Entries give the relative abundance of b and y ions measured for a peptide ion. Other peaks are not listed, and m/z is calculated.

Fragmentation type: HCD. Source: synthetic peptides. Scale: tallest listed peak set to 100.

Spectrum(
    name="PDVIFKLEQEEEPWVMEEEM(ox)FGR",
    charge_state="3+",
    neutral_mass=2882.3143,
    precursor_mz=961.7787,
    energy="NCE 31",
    msms=[
    (175.119, 20, "y1"),
    (213.087, 90, "b2"),
    (232.140, 14, "y2"),
    (312.155, 98, "b3"),
    (379.209, 12, "y3"),
    (425.239, 37, "b4"),
    (526.244, 19, "y4"),
    (572.308, 30, "b5"),
    (600.319, 9, "b10 2+"),
    (655.287, 23, "y5"),
    (664.840, 13, "b11 2+"),
    (700.403, 16, "b6"),
    (713.810, 18, "y11 2+"),
    (729.362, 11, "b12 2+"),
    (777.888, 14, "b13 2+"),
    (784.329, 29, "y6"),
    (813.487, 20, "b7"),
    (913.372, 42, "y7"),
    (942.529, 19, "b8"),
    (1044.412, 100, "y8"),
    (1070.588, 13, "b9"),
    (1143.481, 55, "y9"),
    (1199.631, 13, "b10"),
    (1328.673, 14, "b11"),
    (1329.560, 18, "y10"),
    (1426.613, 33, "y11"),
    (1457.716, 33, "b12")
]
)

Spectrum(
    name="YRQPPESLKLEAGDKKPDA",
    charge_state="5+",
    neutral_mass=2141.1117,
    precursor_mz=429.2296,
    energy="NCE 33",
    msms=[
    (205.082, 4, "y2"),
    (224.619, 12, "b3 2+"),
    (225.122, 3, "y6 3+"),
    (244.129, 8, "y7 3+"),
    (273.145, 3, "b4 2+"),
    (279.666, 4, "y5 2+"),
    (302.135, 51, "y3"),
    (320.172, 67, "b2"),
    (321.672, 1, "b5 2+"),
    (365.690, 14, "y7 2+"),
    (391.215, 1, "y11 3+"),
    (401.209, 25, "y8 2+"),
    (428.910, 5, "y12 3+"),
    (430.230, 16, "y4"),
    (448.230, 100, "b3"),
    (457.921, 14, "y13 3+"),
    (465.730, 11, "y9 2+"),
    (471.589, 7, "b12 3+"),
    (500.935, 3, "y14 3+"),
    (522.272, 16, "y10 2+"),
    (533.286, 38, "y15 3+"),
    (545.283, 1, "b4"),
    (558.325, 12, "y5"),
    (565.637, 4, "y16 3+"),
    (586.320, 22, "y11 2+"),
    (642.862, 5, "y12 2+"),
    (673.352, 4, "y6"),
    (686.378, 15, "y13 2+"),
    (730.373, 11, "y7"),
    (750.899, 8, "y14 2+"),
    (799.425, 3, "y15 2+"),
    (801.410, 12, "y8"),
    (930.453, 7, "y9"),
    (1043.537, 5, "y10")
]
)

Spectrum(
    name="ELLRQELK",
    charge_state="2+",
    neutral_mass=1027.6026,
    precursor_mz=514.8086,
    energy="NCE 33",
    msms=[
    (147.113, 6, "y1"),
    (243.134, 69, "b2"),
    (337.203, 4, "y5 2+"),
    (356.218, 5, "b3"),
    (393.745, 31, "y6 2+"),
    (640.378, 5, "b5"),
    (673.399, 56, "y5"),
    (786.483, 100, "y6"),
    (882.504, 3, "b7")
]
)

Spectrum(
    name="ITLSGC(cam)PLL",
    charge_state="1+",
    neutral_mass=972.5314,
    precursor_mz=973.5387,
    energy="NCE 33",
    msms=[
    (215.139, 18, "b2"),
    (245.186, 8, "y2"),
    (328.223, 6, "b3"),
    (342.239, 100, "y3"),
    (415.255, 11, "b4"),
    (472.277, 4, "b5"),
    (502.269, 24, "y4"),
    (632.307, 14, "b6"),
    (729.360, 5, "b7"),
    (842.444, 4, "b8")
]
)

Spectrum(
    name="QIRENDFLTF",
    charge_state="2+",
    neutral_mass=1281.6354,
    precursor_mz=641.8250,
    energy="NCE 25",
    msms=[
    (166.086, 54, "y1"),
    (267.134, 76, "y2"),
    (378.685, 4, "b6 2+"),
    (380.218, 4, "y3"),
    (452.220, 23, "b7 2+"),
    (508.762, 18, "b8 2+"),
    (559.285, 42, "b9 2+"),
    (756.363, 24, "b6"),
    (885.399, 4, "y7"),
    (903.432, 62, "b7"),
    (1016.516, 100, "b8"),
    (1117.564, 17, "b9")
]
)

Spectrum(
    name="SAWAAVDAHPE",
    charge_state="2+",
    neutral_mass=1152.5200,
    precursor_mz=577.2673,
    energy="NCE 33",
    msms=[
    (148.060, 7, "y1"),
    (159.076, 30, "b2"),
    (245.113, 70, "y2"),
    (345.156, 77, "b3"),
    (382.172, 34, "y3"),
    (416.193, 42, "b4"),
    (453.209, 37, "y4"),
    (487.230, 13, "b5"),
    (498.233, 6, "y9 2+"),
    (568.236, 36, "y5"),
    (586.298, 3, "b6"),
    (667.305, 46, "y6"),
    (738.342, 100, "y7"),
    (809.379, 94, "y8"),
    (995.458, 12, "y9")
]
)